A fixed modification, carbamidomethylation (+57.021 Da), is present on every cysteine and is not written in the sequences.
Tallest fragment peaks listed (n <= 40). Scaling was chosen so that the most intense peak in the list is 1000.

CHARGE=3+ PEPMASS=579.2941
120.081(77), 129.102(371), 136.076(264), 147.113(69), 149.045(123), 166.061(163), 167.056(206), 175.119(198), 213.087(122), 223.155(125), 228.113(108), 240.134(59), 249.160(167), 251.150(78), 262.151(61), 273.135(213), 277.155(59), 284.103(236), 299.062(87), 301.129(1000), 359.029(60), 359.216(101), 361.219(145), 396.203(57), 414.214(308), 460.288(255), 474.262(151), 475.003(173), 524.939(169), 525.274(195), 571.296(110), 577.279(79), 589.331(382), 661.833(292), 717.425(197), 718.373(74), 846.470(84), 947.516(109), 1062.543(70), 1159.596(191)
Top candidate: YHIYPDTEKEVSVR
How sure: 0.99
Formula: C78H118N20O25; Explained intensity: 74%; Bonds covered: 12 of 13; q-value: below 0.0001; Protein match: Zn-dependent peptidase (VSAL_I2979, B6EGU7); Location: 42-55; Taxon: Aliivibrio salmonicida; Measured neutral mass: 1734.860 Da; Order not fixed by the main ion series: S12-V13
Fragment ions: 136.08 [immonium Y]; 175.12 [y1+]; 213.09 [internal-PD]; 223.16 [internal-HI-CO]; 249.16 [internal-IY-CO]; 251.15 [internal-HI]; 273.14 [a2+]; 277.16 [internal-IY]; 301.13 [b2+]; 359.22 [y6++]; 361.22 [y3+]; 396.20 [b3-H2O+]; 414.21 [b3+]; 460.29 [y4+]; 474.26 [y8++]; 524.94 [y13+++]; 525.27 [y13+++ isotope]; 571.30 [y10-H2O++]; 577.28 [b4+]; 589.33 [y5+]; 661.83 [y11++]; 717.43 [y6+]; 718.37 [y12++]; 846.47 [y7+]; 947.52 [y8+]; 1062.54 [y9+]; 1159.60 [y10+]

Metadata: Sample source (organism): Aliivibrio salmonicida LFI1238. Proteolysis was carried out with trypsin. Acquired on Q Exactive with HCD.